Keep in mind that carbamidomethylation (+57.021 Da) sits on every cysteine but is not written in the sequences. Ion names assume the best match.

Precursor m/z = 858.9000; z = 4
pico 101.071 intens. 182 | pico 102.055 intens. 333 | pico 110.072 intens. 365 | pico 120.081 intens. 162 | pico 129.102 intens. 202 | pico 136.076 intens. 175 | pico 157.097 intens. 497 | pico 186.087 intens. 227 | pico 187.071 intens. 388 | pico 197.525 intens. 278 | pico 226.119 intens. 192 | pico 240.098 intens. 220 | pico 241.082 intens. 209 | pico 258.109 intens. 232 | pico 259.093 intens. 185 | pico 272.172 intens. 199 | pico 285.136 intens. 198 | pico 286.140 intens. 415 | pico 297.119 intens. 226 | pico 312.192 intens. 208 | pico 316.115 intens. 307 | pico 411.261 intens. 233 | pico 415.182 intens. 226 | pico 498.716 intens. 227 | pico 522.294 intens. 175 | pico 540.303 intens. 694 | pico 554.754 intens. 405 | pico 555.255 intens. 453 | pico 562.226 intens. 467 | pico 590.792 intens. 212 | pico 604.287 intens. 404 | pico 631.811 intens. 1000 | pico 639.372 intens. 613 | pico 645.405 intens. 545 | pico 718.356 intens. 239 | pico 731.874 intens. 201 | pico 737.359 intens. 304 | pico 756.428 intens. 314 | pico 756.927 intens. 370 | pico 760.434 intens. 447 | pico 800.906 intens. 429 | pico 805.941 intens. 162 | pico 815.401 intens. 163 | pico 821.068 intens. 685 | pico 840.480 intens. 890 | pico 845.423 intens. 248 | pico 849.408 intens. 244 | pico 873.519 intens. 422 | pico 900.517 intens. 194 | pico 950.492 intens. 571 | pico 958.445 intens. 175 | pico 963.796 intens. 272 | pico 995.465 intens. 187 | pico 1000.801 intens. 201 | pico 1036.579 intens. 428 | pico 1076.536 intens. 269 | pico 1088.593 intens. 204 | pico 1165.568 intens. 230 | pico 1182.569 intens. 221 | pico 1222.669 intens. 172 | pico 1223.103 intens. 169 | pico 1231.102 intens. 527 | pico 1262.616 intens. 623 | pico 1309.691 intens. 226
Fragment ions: 101.071 is imm(Q), 102.055 is imm(E), 110.072 is imm(H), 129.102 is a2, 136.076 is imm(Y), 157.097 is b2, 286.140 is b3, 316.115 is internal-GEE, 415.182 is b4, 562.226 is internal-PPDHD, 645.405 is y5, 760.434 is y6, 821.068 is y20^3+, 845.423 is y13^2+, 873.519 is y7, 950.492 is y15^2+, 1036.579 is y8, 1076.536 is y17^2+, 1182.569 is y19^2+, 1222.669 is y9, 1231.102 is y20^2+, 1309.691 is y10
Best candidate: VGEEQGQEN(deam)PPDHDPIHDQSWYLDQTLRK
Match confidence: tentative
Also possible: VGEEQGQ(deam)ENPPDHDPIHDQSWYLDQTLRK [speculative]; VGEEQ(deam)GQENPPDHDPIHDQSWYLDQTLRK [speculative]; VGEEQGQENPPDHDPIHDQSWYLDQTLRK as its M+1 isotope [speculative]
Taxon: Homo sapiens | Observed mass: 3431.571 Da

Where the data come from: This one is from Homo sapiens. Recorded for this sample: strain: HEK293; material: cells; extract: total proteome; method: SILAC labelling; fraction: 11. The protease here was trypsin. MS/MS fragmentation: HCD.